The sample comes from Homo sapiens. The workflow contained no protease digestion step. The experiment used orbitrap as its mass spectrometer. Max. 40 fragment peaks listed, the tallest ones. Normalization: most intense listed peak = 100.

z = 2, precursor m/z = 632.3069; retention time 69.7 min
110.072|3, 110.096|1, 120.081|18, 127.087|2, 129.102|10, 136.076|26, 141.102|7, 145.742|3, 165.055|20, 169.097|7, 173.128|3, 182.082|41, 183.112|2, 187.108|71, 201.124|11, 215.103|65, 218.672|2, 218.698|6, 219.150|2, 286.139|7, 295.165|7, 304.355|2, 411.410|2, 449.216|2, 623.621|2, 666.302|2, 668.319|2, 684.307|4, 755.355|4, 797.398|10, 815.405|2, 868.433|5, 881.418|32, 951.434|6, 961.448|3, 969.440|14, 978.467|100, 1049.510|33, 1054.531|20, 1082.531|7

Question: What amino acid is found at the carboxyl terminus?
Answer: Y (tyrosine).

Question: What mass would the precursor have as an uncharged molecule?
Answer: From (m/z − 1.00728) × 2 we get 1262.599 Da.

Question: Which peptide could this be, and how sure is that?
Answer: DVAPPRDMSLY (99%)

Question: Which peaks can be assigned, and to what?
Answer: y1 at 182.08 | y2 at 295.17 | y7 at 881.42 | y8 at 978.47 | y9 at 1049.51 | b2 at 215.10 | b3 at 286.14 | b9 at 969.44 | b10 at 1082.53 | y8-NH3 at 961.45 | b9-H2O at 951.43 | a2 at 187.11 | a10 at 1054.53 | AP-CO internal at 141.10 | AP internal at 169.10 | SL-CO internal at 173.13 | SL-H2O internal at 183.11 | SL internal at 201.12 | immonium Y at 136.08

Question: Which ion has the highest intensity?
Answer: The identity of the m/z 978.467 peak is y8: the last 8 residues (PPRDMSLY), charge 1+.

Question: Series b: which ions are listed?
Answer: b2, b3, b9 and b10.